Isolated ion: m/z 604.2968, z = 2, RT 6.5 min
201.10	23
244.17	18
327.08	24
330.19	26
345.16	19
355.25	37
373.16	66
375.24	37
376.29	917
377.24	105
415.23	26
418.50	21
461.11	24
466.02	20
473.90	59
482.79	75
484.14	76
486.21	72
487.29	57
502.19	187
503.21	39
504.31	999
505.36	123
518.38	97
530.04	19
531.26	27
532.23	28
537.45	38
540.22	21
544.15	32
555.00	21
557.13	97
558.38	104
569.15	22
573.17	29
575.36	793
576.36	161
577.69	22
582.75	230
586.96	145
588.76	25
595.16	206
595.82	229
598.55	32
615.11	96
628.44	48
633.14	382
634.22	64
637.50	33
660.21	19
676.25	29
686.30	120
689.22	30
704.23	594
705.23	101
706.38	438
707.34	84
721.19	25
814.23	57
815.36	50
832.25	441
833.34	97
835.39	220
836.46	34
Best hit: GDAEEMAQK(tmt)
Reliability: 99%
Mods: a TMT 6/10/11-plex tag on K9
Calculated mass: 1206.5753 Da
Mass error: +3.1 ppm
Bond coverage: 6 of 8
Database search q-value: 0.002
Observed mass: 1206.579 Da
Residues whose order the peaks leave open: G1-D2, A3-E4
Assigned peaks:
b4: 373.16
y1: 376.29
y1 M+1: 377.24
b5-H2O: 484.14
b5: 502.19
b5 M+1: 503.21
y2: 504.31
y2 M+1: 505.36
y7²⁺: 518.38
y3-NH3: 558.38
y3: 575.36
y3 M+1: 576.36
parent-H2O²⁺: 595.16
b6-H2O: 615.11
b6: 633.14
b6 M+1: 634.22
a7: 676.25
b7-H2O: 686.30
b7: 704.23
b7 M+1: 705.23
y4: 706.38
y4 M+1: 707.34
b8-H2O: 814.23
b8: 832.25
b8 M+1: 833.34
y5: 835.39
y5 M+1: 836.46

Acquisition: Biological source: Homo sapiens. The sample: material: cells (streptavidin-enriched proximity-labeled proteins); genotype: doxycycline-inducible AT1R-APEX overexpression; extract: biotin-streptavidin enrichment; method: TMT multiplexed labeling, Orbitrap. Digestion: trypsin. The spectra were recorded with CID fragmentation. Fragments were measured at unit resolution, so match them within 0.5 m/z.